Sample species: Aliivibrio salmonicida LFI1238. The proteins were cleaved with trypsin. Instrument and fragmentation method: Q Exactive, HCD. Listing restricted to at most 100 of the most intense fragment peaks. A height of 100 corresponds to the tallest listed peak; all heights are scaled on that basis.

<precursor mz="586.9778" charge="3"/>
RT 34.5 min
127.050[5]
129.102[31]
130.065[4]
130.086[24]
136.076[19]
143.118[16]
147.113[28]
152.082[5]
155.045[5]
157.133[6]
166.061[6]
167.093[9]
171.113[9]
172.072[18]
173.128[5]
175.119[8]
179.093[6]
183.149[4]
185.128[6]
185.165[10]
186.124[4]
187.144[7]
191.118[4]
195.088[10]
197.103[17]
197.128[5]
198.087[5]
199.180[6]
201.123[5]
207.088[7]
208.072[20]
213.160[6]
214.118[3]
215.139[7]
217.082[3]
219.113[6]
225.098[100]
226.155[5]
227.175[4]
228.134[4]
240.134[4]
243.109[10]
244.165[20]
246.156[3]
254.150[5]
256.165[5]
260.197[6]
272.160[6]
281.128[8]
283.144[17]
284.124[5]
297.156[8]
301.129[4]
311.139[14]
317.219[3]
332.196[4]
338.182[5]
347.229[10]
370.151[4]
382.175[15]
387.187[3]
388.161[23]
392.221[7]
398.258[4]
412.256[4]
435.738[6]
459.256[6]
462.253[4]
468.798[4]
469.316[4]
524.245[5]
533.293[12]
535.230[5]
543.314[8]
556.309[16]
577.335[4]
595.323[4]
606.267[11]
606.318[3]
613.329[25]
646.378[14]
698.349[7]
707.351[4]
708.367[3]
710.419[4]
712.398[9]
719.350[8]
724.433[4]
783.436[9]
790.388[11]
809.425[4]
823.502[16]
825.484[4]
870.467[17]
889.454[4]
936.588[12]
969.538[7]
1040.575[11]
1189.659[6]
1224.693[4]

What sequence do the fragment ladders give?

At charge 3+, a precursor m/z of 586.9778 gives a neutral mass of 1757.912 Da.

The y ions, taken from the C-terminus, build up from water plus a proton (19.018):
y1 147.113: +128.095 = K
y2 260.197: +113.084 = L/I
y3 347.229: +87.032 = S
y4 462.253: +115.024 = D
y5 533.293: +71.040 = A
y6 646.378: +113.085 = L/I
y7 783.436: +137.058 = H
y8 870.467: +87.031 = S
y9 969.538: +99.071 = V
y10 1040.575: +71.037 = A
y12 1224.693: +184.118 = possibly A + L/I
MH+ exceeds the last y ion by 534.23, corresponding to a gap of unknown composition

b series | from N-terminus | start H+ (1.007):
b2 225.098: +224.091 = possibly H + S
b3 388.161: +163.063 = Y
b4 535.230: +147.069 = F
b5 606.267: +71.037 = A
b6 719.350: +113.083 = L/I
b7 790.388: +71.038 = A
b8 889.454: +99.066 = V

Together the steps give [224.091]YFALAVSHLADSLK, with each open stretch written as its mass. L is written for L/I.

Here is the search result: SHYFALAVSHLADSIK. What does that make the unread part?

Gap 224.091 -> SH (224.091)
Total: 1757.910 Da calculated, 1757.912 Da from the precursor.

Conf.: 99%
Peak assignments: 225.098 [b2] | 129.102 [y1-H2O] | 147.113 [y1] | 130.086 [y1-NH3] | 388.161 [b3] | 136.076 [imm. Y] | 197.103 [a2] | 283.144 [int(YF-CO)] | 870.467 [y8] | 382.175 [int(YFA)] | 646.378 [y6] | 311.139 [int(YF)] | 533.293 [y5] | 606.267 [b5] | 790.388 [b7] | 1040.575 [y10] | 347.229 [y3] | 783.436 [y7] | 719.350 [b6] | 207.088 [b2-H2O] | 969.538 [y9] | 392.221 [y7²⁺] | 219.113 [int(FA)] | 185.128 [int(AL)] | 157.133 [int(AL-CO)] | 435.738 [y8²⁺] | 260.197 [y2] | 338.182 [int(SHL)] | 173.128 [int(SI-CO)] | 201.123 [int(SI)] | 535.230 [b4] | 256.165 [int(ALA)] | 889.454 [b8] | 370.151 [b3-H2O] | 301.129 [int(HY)] | 332.196 [int(FAL)] | 462.253 [y4] | 191.118 [int(FA-CO)] | 577.335 [y11²⁺] | 1224.693 [y12] | 387.187 [int(LADS)]
Further peaks fit a co-eluting peptide: LGGKIPTGVLLVGPPGTGK [z=3] - 171.113 [b2] | 228.134 [b3] | 459.256 [y5] | 469.316 [b5] | 556.309 [y6] | 613.329 [y7] | 712.398 [y8] | 724.433 [b8] | 823.502 [b9] | 825.484 [y9] | 936.588 [b10]